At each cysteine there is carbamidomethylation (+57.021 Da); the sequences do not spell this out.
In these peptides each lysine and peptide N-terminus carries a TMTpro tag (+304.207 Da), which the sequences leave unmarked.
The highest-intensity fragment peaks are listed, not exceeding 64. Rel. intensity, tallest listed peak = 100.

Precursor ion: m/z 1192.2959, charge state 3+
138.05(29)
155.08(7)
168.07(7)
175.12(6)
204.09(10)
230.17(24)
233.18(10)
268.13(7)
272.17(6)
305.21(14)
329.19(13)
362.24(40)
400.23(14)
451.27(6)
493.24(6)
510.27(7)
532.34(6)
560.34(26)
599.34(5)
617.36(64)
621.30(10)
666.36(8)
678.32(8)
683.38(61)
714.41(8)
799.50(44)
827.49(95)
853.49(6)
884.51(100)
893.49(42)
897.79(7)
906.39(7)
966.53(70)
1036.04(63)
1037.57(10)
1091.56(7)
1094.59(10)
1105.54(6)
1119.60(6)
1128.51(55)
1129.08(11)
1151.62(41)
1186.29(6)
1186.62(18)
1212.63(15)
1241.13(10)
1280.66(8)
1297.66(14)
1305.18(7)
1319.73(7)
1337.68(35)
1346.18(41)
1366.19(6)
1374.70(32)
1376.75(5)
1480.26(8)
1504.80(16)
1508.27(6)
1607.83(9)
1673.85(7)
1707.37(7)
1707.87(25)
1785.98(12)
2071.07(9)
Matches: no reliable match

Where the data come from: Sample origin: Homo sapiens. Peptides were generated by digestion with trypsin. The measurements used Orbitrap Exploris 480 as the mass spectrometer and HCD for fragmentation.